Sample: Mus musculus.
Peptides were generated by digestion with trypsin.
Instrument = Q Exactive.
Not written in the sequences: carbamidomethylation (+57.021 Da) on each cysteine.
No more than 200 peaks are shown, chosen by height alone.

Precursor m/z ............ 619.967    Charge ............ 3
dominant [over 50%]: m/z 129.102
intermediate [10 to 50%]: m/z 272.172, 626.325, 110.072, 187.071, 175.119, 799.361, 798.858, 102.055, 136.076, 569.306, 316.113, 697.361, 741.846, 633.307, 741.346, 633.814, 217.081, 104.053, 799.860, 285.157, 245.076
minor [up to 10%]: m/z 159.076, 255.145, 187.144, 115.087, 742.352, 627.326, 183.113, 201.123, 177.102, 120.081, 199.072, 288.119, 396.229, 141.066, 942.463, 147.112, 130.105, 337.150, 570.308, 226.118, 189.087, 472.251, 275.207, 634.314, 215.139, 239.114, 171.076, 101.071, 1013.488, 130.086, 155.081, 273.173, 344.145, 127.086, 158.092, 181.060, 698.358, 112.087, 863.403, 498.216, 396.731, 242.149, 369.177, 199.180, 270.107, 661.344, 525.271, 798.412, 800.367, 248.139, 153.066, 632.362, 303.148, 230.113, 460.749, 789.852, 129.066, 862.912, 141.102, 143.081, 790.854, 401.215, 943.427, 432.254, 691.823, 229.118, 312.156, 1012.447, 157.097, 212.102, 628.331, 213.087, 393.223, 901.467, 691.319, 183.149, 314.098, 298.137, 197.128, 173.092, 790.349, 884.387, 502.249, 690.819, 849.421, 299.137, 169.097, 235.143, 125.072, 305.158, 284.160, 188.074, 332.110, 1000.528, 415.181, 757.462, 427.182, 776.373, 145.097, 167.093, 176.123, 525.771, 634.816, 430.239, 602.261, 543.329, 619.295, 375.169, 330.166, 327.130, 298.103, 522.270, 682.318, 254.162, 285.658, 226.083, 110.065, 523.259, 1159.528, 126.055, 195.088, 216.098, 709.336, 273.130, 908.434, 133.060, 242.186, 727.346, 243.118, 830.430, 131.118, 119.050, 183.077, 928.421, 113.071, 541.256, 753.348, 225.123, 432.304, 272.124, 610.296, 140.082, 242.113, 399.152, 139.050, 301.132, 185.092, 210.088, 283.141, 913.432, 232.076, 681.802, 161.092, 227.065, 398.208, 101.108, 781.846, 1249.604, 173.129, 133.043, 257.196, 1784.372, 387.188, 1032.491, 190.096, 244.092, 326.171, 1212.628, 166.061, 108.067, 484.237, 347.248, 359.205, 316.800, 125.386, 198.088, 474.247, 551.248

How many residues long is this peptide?
19 amino acid residues.

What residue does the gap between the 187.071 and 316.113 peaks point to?
A residue mass of 129.043, that of glutamate (E), matches the observed gap of 129.042.

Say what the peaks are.
175.12 y1 +R, 272.17 y2 +P, 401.22 y3 +E, 472.25 y4 +A, 569.31 y5 +P, 285.16 y5(2+), 626.33 y6 +G, 697.36 y7 +A, 798.41 y8 +T, 942.46 y10 +GS, 187.07 b2 +AD, 316.11 b3 +E, 415.18 b4 +V, 158.09 y1-NH3, 254.16 y2-H2O, 255.15 y2-NH3, 298.10 b3-H2O, 498.22 b5-H2O, 159.08 a2, 288.12 a3, 387.19 a4, 198.09 internal AGS-H2O, 212.10 internal TAG-H2O, 216.10 internal AGS, 226.12 internal AGP, 230.11 internal TAG, 298.14 internal PAE, 312.16 internal EVT-H2O, 330.17 internal EVT, 344.15 internal DEV, 102.06 imm. E, 112.09 imm. R-NH3, 176.12 y1 isotope, 188.07 b2 isotope, 273.17 y2 isotope, 285.66 y5(2+) isotope, 570.31 y5 isotope, 627.33 y6 isotope, 628.33 y6 2nd isotope, 698.36 y7 isotope

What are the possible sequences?
ADEVTLSEAGSTAGPAEPR (prob. 99%)

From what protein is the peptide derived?
Paralemmin-1 (Palm, Q9Z0P4), residues 238 to 256.

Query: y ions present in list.
y1, y2, y3, y4, y5, y6, y7, y8 and y10.

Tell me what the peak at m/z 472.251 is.
Assignment for m/z 472.251: y4, i.e. the last 4 residues (AEPR), charge 1+.

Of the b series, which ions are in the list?
b2, b3 and b4.